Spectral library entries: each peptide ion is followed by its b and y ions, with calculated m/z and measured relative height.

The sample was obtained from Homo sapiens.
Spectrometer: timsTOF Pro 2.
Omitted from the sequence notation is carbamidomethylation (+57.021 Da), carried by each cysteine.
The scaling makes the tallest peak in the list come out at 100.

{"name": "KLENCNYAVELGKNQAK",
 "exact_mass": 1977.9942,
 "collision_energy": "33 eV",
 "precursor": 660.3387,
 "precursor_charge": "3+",
 "peaks": [[379.730,73,"y7++"],[444.251,60,"y8++"],[460.251,53,"y4+"],[461.708,62,"b7++"],[493.785,54,"y9++"],[497.227,72,"b8++"],[546.761,56,"b9++"],[588.346,36,"y5+"],[610.835,58,"y11++"],[611.282,61,"b10++"],[645.302,45,"b5+"],[645.368,90,"y6+"],[667.824,41,"b11++"],[696.335,39,"b12++"],[758.452,52,"y7+"],[759.345,64,"b6+"],[760.382,5,"b13++"],[804.894,53,"y14++"],[817.404,36,"b14++"],[869.415,71,"y15++"],[887.495,100,"y8+"],[922.409,41,"b7+"],[925.957,49,"y16++"],[986.563,52,"y9+"],[993.446,45,"b8+"],[1057.600,12,"y10+"],[1092.514,45,"b9+"],[1220.663,23,"y11+"],[1221.557,42,"b10+"],[1391.662,25,"b12+"]]}

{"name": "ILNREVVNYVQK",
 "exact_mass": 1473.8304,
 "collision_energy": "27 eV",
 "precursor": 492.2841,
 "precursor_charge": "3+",
 "peaks": [[275.171,65,"y2+"],[341.218,92,"b3+"],[374.240,41,"y3+"],[537.303,39,"y4+"],[551.306,76,"b9++"],[624.838,100,"y10++"],[626.362,76,"b5+"],[651.346,78,"y5+"],[681.380,83,"y11++"],[725.430,100,"b6+"],[750.414,76,"y6+"],[824.499,42,"b7+"],[938.542,53,"b8+"]]}

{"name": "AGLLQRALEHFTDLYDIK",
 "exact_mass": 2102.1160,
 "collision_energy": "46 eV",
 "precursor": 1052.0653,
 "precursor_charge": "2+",
 "peaks": [[651.371,100,"y5+"],[710.431,30,"b7+"],[823.515,88,"b8+"],[1014.514,39,"y8+"],[1452.759,49,"b13+"]]}

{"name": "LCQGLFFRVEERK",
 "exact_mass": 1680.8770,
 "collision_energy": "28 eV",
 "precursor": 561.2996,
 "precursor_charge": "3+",
 "peaks": [[274.122,14,"b2+"],[281.153,9,"y4++"],[402.181,13,"b3+"],[408.738,2,"y6++"],[432.257,8,"y3+"],[459.202,14,"b4+"],[555.806,11,"y8++"],[561.299,72,"y4+"],[561.300,64,"b9++"],[572.286,11,"b5+"],[612.348,10,"y9++"],[625.821,8,"b10++"],[640.859,83,"y10++"],[660.367,9,"y5+"],[690.342,12,"b11++"],[704.888,100,"y11++"],[719.354,12,"b6+"],[768.393,7,"b12++"],[784.904,43,"y12++"],[866.423,10,"b7+"],[1110.605,2,"y8+"]]}

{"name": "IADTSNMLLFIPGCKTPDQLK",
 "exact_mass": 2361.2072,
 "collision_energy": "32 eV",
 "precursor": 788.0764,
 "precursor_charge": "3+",
 "peaks": [[300.155,37,"b3+"],[401.203,58,"b4+"],[523.769,100,"y9++"],[572.295,17,"y10++"],[600.335,40,"y5+"],[628.837,14,"y11++"],[733.319,57,"b7+"],[758.913,52,"y13++"],[815.455,69,"y14++"],[846.403,32,"b8+"],[880.976,65,"y15++"],[937.997,54,"y16++"],[959.487,78,"b9+"],[981.513,67,"y17++"],[1032.037,71,"y18++"],[1089.550,91,"y19++"],[1106.555,44,"b10+"],[1125.069,45,"y20++"],[1143.583,64,"y10+"]]}

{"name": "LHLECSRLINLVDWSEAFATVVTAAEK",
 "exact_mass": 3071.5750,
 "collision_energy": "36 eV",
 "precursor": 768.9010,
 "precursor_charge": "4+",
 "peaks": [[347.193,37,"y3+"],[364.234,54,"b3+"],[418.230,34,"y4+"],[518.787,100,"y10++"],[519.277,62,"y5+"],[618.346,41,"y6+"],[618.830,72,"b10++"],[675.372,69,"b11++"],[717.414,53,"y7+"],[724.906,54,"b12++"],[740.340,51,"b6+"],[782.419,37,"b13++"],[818.462,97,"y8+"],[889.499,62,"y9+"],[896.441,39,"b7+"],[918.973,76,"y17++"],[918.975,43,"b15++"],[983.496,42,"b16++"],[1009.525,31,"b8+"],[1019.015,79,"b17++"],[1036.567,58,"y10+"],[1089.078,66,"y20++"],[1107.604,16,"y11+"],[1210.645,44,"y22++"],[1236.647,47,"y12+"],[1236.652,18,"b10+"],[1563.831,49,"b13+"]]}

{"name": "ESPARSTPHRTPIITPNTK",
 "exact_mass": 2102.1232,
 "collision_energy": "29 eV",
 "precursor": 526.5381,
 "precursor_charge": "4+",
 "peaks": [[314.135,71,"b3+"],[459.256,62,"y4+"],[560.304,60,"y5+"],[570.840,100,"y10++"],[610.810,86,"b11++"],[639.370,7,"y11++"],[673.388,41,"y6+"],[687.896,49,"y12++"],[715.879,70,"b13++"],[871.471,72,"b16++"]]}

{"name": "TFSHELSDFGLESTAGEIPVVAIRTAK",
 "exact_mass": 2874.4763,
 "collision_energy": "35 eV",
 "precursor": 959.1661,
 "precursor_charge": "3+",
 "peaks": [[477.808,56,"y9++"],[602.257,53,"b5+"],[659.420,42,"y6+"],[715.341,70,"b6+"],[904.902,62,"b17++"],[917.400,46,"b8+"],[954.609,70,"y9+"],[961.444,8,"b18++"],[980.049,81,"y19++"],[1009.971,64,"b19++"],[1037.563,100,"y20++"],[1067.693,44,"y10+"],[1081.079,96,"y21++"],[1234.574,61,"b11+"],[1365.193,57,"b26++"]]}

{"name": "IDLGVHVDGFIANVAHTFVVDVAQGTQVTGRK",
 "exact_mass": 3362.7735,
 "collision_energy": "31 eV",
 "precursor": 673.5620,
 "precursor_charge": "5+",
 "peaks": [[229.118,23,"b2+"],[318.179,22,"b6++"],[342.202,20,"b3+"],[344.709,35,"y6++"],[360.235,19,"y3+"],[395.233,21,"y7++"],[423.743,44,"y8++"],[453.738,28,"b9++"],[461.283,31,"y4+"],[487.773,100,"y9++"],[523.291,30,"y10++"],[527.272,22,"b10++"],[560.352,45,"y5+"],[572.825,65,"y11++"],[583.814,24,"b11++"],[619.332,16,"b12++"],[630.339,30,"y12++"],[635.351,14,"b6+"],[676.354,45,"b13++"],[679.873,22,"y13++"],[688.410,17,"y6+"],[725.888,14,"b14++"],[729.407,25,"y14++"],[734.420,23,"b7+"],[789.458,20,"y7+"],[802.941,20,"y15++"],[829.936,17,"b16++"],[846.479,25,"y8+"],[849.446,21,"b8+"],[853.465,36,"y16++"],[880.460,23,"b17++"],[906.468,14,"b9+"],[921.995,21,"y17++"],[953.994,20,"b18++"],[957.513,40,"y18++"],[974.538,18,"y9+"],[1003.528,23,"b19++"],[1007.047,24,"y19++"],[1045.575,32,"y10+"],[1053.536,39,"b10+"],[1064.069,22,"y20++"],[1099.587,25,"y21++"],[1110.576,2,"b21++"],[1144.643,26,"y11+"],[1156.130,19,"y22++"],[1166.620,5,"b11+"],[1195.629,24,"b23++"],[1237.658,15,"b12+"],[1315.688,12,"y25++"],[1338.693,12,"b26++"],[1358.739,25,"y13+"],[1658.865,11,"b16+"]]}

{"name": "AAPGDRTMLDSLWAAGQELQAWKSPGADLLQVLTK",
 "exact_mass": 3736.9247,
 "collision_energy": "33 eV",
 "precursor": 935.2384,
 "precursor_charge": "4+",
 "peaks": [[361.245,90,"y3+"],[457.232,100,"b9++"],[460.313,43,"y4+"],[577.843,62,"y11++"],[588.372,12,"y5+"],[614.803,54,"b12++"],[621.359,72,"y12++"],[685.406,79,"y13++"],[701.456,23,"y6+"],[707.843,66,"b13++"],[743.361,48,"b14++"],[778.446,53,"y14++"],[778.880,70,"b15++"],[807.391,66,"b16++"],[813.964,51,"y15++"],[871.420,52,"b17++"],[929.567,43,"y8+"],[934.536,51,"y17++"],[935.941,55,"b18++"],[992.483,41,"b19++"],[999.057,43,"y18++"],[1056.513,67,"b20++"],[1057.625,25,"y10+"],[1063.086,42,"y19++"],[1091.597,50,"y20++"],[1092.031,64,"b21++"],[1115.515,36,"b11+"],[1127.115,67,"y21++"],[1154.678,48,"y11+"],[1162.634,68,"y22++"],[1185.071,83,"b22++"],[1228.599,49,"b12+"],[1241.710,44,"y12+"],[1249.118,43,"b23++"],[1255.674,46,"y23++"],[1292.634,40,"b24++"],[1414.678,40,"b13+"]]}

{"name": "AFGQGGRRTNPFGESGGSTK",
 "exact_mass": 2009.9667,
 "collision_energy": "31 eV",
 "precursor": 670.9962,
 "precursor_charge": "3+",
 "peaks": [[335.193,56,"y3+"],[466.246,62,"b9++"],[536.267,63,"y6+"],[591.275,41,"y12++"],[674.337,58,"b7+"],[722.332,43,"y8+"],[738.361,54,"b14++"],[838.898,100,"b17++"],[882.414,60,"b18++"],[896.938,39,"y18++"],[932.938,71,"b19++"],[966.453,28,"y10+"]]}

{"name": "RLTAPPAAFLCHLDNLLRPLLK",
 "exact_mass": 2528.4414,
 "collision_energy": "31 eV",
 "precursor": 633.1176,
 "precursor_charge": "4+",
 "peaks": [[354.214,58,"b7++"],[442.277,100,"b4+"],[519.808,47,"b10++"],[539.330,32,"b5+"],[597.882,36,"y10++"],[599.824,39,"b11++"],[626.435,34,"y5+"],[666.411,48,"y11++"],[668.353,54,"b12++"],[707.420,36,"b7+"],[724.895,29,"b13++"],[739.519,42,"y6+"],[746.427,35,"y12++"],[778.457,24,"b8+"],[802.969,34,"y13++"],[839.430,43,"b15++"],[876.503,26,"y14++"],[912.022,37,"y15++"],[925.525,32,"b9+"],[947.540,30,"y16++"],[996.067,29,"y17++"],[1038.609,25,"b10+"],[1081.673,30,"y9+"],[1130.635,31,"y20++"],[1194.757,9,"y10+"],[1331.816,31,"y11+"]]}